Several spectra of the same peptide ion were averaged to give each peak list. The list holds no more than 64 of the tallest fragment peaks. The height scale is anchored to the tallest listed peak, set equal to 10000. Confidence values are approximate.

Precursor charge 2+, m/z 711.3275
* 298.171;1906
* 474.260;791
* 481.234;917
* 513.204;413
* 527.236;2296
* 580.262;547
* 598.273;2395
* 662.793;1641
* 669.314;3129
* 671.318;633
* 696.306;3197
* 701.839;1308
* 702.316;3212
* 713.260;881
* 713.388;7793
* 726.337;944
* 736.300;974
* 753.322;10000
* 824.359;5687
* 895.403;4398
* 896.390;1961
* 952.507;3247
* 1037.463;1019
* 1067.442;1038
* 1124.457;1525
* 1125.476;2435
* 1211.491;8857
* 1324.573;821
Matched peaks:
* 696.31 = y(5)+
* 753.32 = y(6)+
* 824.36 = y(7)+
* 895.40 = y(8)+
* 1067.44 = y(10)+
* 1124.46 = y(11)+
* 1211.49 = y(12)+
* 1324.57 = y(13)+
* 662.79 = y(13)++
* 298.17 = b(3)+
* 527.24 = b(6)+
* 598.27 = b(7)+
* 669.31 = b(8)+
* 726.34 = b(9)+
* 736.30 = y(6)-NH3+
* 580.26 = b(7)-H2O+
* 702.32 = precursor-H2O++
Putative peptide: PLSGGDAAGPYC(cam)TR
Estimated confidence: 99%
Competing matches: n/a
Modified residues: carbamidomethylation on C12
Theoretical neutral mass: 1420.6405 Da
Intensity explained: 71%
Backbone bonds with an ion: 8 of 13

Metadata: Sample origin: Zea mays. Peptides were fragmented with CID.